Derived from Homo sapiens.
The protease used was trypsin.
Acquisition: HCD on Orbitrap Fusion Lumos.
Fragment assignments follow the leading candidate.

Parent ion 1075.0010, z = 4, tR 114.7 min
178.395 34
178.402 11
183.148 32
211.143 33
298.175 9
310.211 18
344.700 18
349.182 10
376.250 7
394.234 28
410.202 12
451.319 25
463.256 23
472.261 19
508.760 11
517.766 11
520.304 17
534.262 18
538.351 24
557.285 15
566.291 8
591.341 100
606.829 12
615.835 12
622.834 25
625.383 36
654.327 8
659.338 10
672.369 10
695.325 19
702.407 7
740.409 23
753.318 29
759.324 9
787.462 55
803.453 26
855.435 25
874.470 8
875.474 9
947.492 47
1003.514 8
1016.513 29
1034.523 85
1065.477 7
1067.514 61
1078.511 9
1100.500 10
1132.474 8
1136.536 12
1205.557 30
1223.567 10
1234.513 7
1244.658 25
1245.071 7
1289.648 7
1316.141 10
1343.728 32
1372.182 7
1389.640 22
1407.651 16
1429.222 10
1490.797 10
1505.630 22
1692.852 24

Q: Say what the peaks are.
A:
int PL-CO	183.148
int PL	211.143
int SPL	298.175
int PLV	310.211
y1	451.319
b2	520.304
y7++	534.262
y2	538.351
b3	591.341
y3	625.383
int PVC[+57.0215]SPL	654.327
int PLVFSD	659.338
y4	740.409
y11++	753.318
b5	787.462
y5	855.435
b6	947.492
b7-H2O	1016.513
b7	1034.523
y7	1067.514
y20++	1132.474
y8-H3PO4	1136.536
y22-H3PO4++	1205.557
y9-H3PO4	1223.567
y8	1234.513
b9	1244.658
b10	1343.728
y11-H3PO4	1407.651
b11	1490.797
y11	1505.630
b13	1692.852

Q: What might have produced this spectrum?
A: [+304.2071]-SQAPVC[+57.0215]SPLVFSDPLMGPASASSSNPSSS[+79.9663]PDDDSSK[+304.2071]
Reliability: confident

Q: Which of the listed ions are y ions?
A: y1, y2, y3, y4, y5, y7, y8, y11 and y20.

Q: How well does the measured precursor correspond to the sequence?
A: From the calculated m/z, 1075.0007, an error of +0.3 ppm follows.

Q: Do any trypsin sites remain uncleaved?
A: No missed cleavages.